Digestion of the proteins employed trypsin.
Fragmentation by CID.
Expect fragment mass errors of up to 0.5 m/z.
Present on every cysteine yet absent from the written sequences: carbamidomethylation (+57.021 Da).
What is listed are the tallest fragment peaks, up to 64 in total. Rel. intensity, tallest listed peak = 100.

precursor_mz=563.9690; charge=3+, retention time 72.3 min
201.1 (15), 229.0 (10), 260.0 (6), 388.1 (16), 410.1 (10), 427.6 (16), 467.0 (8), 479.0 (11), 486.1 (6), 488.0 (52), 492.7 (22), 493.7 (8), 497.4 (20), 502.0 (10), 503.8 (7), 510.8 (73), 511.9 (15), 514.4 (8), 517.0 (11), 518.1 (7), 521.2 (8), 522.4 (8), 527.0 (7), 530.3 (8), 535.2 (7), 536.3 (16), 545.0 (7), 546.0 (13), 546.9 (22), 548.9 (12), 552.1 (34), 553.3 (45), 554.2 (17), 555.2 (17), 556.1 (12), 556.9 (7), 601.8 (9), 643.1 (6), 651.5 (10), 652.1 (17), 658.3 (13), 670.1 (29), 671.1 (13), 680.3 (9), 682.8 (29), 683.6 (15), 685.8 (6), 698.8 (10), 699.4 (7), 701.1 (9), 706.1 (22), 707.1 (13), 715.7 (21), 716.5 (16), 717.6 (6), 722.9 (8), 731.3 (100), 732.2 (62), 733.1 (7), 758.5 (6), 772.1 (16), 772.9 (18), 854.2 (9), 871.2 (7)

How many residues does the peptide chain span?
A total of 15 residues.

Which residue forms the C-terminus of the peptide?
R = arginine.

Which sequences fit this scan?
LNSELLSNLGNFVNR - very high

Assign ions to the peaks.
388.1 [y3], 410.1 [y7++], 467.0 [y8++], 492.7 [b9++], 510.8 [y9++], 517.0 [y4-H2O], 521.2 [b10++], 535.2 [y4], 652.1 [b6-H2O or b12++], 670.1 [b6], 671.1 [b6 iso1], 701.1 [b13++], 706.1 [y6], 707.1 [y6 iso1], 871.2 [b8]